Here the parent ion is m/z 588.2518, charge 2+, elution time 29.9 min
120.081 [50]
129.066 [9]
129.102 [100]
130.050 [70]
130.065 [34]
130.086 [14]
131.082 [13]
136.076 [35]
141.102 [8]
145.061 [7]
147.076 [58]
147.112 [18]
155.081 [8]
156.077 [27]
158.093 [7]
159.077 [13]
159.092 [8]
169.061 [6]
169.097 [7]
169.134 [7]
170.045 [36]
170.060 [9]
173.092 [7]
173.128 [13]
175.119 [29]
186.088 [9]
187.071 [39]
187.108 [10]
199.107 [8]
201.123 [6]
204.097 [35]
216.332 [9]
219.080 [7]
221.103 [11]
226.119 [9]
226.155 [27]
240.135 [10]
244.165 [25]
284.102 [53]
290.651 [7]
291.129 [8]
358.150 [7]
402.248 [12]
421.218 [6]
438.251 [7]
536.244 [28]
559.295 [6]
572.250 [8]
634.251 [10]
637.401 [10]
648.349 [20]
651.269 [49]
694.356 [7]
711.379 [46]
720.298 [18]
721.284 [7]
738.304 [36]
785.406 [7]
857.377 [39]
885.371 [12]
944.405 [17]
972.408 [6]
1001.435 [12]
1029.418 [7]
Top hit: RTYDDSFSGQ
Conf.: 99%
PTMs: none
Formula: C49H70N14O20
Monoisotopic mass: 1174.4891 Da
Bonds covered: 7 of 9
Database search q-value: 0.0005
Measured neutral mass: 1174.489 Da
Assignments:
120.081 [50] [immonium F]
129.066 [9] [y1-H2O]
129.102 [100] [n/a]
130.050 [70] [y1-NH3]
130.065 [34] [n/a]
130.086 [14] [n/a]
131.082 [13] [n/a]
136.076 [35] [immonium Y]
141.102 [8] [n/a]
145.061 [7] [n/a]
147.076 [58] [y1]
147.112 [18] [n/a]
155.081 [8] [n/a]
156.077 [27] [n/a]
158.093 [7] [n/a]
159.077 [13] [n/a]
159.092 [8] [n/a]
169.061 [6] [n/a]
169.097 [7] [n/a]
169.134 [7] [n/a]
170.045 [36] [n/a]
170.060 [9] [n/a]
173.092 [7] [n/a]
173.128 [13] [n/a]
175.119 [29] [n/a]
186.088 [9] [y2-H2O]
187.071 [39] [y2-NH3]
187.108 [10] [n/a]
199.107 [8] [n/a]
201.123 [6] [n/a]
204.097 [35] [y2]
216.332 [9] [n/a]
219.080 [7] [n/a]
221.103 [11] [n/a]
226.119 [9] [n/a]
226.155 [27] [n/a]
240.135 [10] [n/a]
244.165 [25] [n/a]
284.102 [53] [n/a]
290.651 [7] [n/a]
291.129 [8] [y3]
358.150 [7] [n/a]
402.248 [12] [n/a]
421.218 [6] [b3]
438.251 [7] [n/a]
536.244 [28] [b4]
559.295 [6] [n/a]
572.250 [8] [n/a]
634.251 [10] [b5-NH3]
637.401 [10] [n/a]
648.349 [20] [n/a]
651.269 [49] [b5]
694.356 [7] [n/a]
711.379 [46] [n/a]
720.298 [18] [b6-H2O]
721.284 [7] [b6-NH3]
738.304 [36] [b6]
785.406 [7] [n/a]
857.377 [39] [a7]
885.371 [12] [b7]
944.405 [17] [a8]
972.408 [6] [b8]
1001.435 [12] [a9]
1029.418 [7] [b9]

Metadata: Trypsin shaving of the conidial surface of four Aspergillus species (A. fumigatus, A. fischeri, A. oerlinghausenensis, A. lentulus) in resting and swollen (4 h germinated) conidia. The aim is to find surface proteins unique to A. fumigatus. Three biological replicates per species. Recorded for this sample: material: conidial surface peptides (trypsin shaving); medium: potato dextrose agar. Proteins were digested with trypsin. Mass spectrometer used: Q Exactive HF.